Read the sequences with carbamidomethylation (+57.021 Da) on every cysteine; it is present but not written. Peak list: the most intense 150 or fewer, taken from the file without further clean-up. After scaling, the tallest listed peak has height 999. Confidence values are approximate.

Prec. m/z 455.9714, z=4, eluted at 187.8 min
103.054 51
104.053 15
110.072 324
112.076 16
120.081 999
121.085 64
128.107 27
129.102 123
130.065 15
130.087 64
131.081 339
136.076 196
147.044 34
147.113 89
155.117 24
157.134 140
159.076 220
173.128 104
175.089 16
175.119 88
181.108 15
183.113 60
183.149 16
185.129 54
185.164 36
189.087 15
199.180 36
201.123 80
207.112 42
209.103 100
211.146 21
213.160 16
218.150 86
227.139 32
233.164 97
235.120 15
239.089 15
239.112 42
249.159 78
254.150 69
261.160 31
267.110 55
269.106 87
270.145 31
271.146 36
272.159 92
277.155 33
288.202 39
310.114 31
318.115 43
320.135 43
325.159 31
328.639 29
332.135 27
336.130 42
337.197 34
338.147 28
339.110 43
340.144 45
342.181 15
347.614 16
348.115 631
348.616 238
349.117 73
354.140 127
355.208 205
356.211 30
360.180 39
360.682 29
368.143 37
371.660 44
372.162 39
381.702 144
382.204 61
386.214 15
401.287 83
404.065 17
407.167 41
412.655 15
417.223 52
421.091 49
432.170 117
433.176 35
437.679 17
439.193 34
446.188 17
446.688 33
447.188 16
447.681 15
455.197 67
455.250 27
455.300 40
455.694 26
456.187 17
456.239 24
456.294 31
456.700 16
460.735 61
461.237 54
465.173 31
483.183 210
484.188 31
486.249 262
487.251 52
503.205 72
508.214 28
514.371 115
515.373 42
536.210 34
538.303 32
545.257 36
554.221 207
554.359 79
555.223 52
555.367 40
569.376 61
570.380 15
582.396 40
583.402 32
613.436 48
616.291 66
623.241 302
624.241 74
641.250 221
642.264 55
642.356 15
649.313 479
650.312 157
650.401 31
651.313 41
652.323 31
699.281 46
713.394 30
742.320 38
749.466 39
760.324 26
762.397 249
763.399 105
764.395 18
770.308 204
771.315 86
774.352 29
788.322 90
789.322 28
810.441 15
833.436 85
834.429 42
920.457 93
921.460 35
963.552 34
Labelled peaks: 147.113 -> y1 +K | 218.150 -> y2 +A | 355.208 -> y3 +H | 486.249 -> y4 +M | 649.313 -> y5 +Y | 325.159 -> y5 2+ | 762.397 -> y6 +L | 381.702 -> y6 2+ | 833.436 -> y7 +A | 417.223 -> y7 2+ | 920.457 -> y8 +S | 460.735 -> y8 2+ | 354.140 -> b3 +DTH | 483.183 -> b4 +E | 554.221 -> b5 +A | 641.250 -> b6 +S | 788.322 -> b7 +F | 129.102 -> y1-H2O | 130.087 -> y1-NH3 | 201.123 -> y2-NH3 | 337.197 -> y3-H2O | 336.130 -> b3-H2O | 465.173 -> b4-H2O | 536.210 -> b5-H2O | 623.241 -> b6-H2O | 770.308 -> b7-H2O | 189.087 -> a2 | 760.324 -> a7 | 131.081 -> internal AS-CO | 157.134 -> internal AL-CO | 159.076 -> internal AS | 181.108 -> internal HA-CO | 185.129 -> internal AL | 209.103 -> internal HA | 233.164 -> internal FL-CO | 239.112 -> internal TH | 249.159 -> internal LY-CO | 254.150 -> internal LSA-H2O | 261.160 -> internal FL | 267.110 -> internal HE | 269.106 -> internal MH | 272.159 -> internal LSA | 277.155 -> internal LY | 320.135 -> internal HEA-H2O | 338.147 -> internal HEA | 340.144 -> internal MHA | 432.170 -> internal YMH | 439.193 -> internal THEA | 503.205 -> internal YMHA | 545.257 -> internal LYMH | 104.053 -> immonium M | 110.072 -> immonium H | 120.081 -> immonium F | 136.076 -> immonium Y | 121.085 -> immonium F isotope | 356.211 -> y3 isotope | 382.204 -> y6 2+ isotope | 433.176 -> internal YMH isotope | 461.237 -> y8 2+ isotope | 484.188 -> b4 isotope | 487.251 -> y4 isotope | 555.223 -> b5 isotope | 624.241 -> b6-H2O isotope | 650.312 -> y5 isotope | 651.313 -> y5 2nd isotope | 763.399 -> y6 isotope | 764.395 -> y6 2nd isotope | 771.315 -> b7-H2O isotope | 789.322 -> b7 isotope | 921.460 -> y8 isotope
Putative IDs: {"DTHEASFLSALYMHAK": "near certain"}
Modified residues: none; Precursor error: +0.1 ppm; Intensity explained: 68%; Taxon: Homo sapiens; Neutral mass: 1819.856 Da; Order not fixed by the main ion series: D1-H3

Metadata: Origin (species): Homo sapiens. Recorded for this sample: material: ejaculated spermatozoa. For digestion, trypsin was used. Fragmentation by HCD.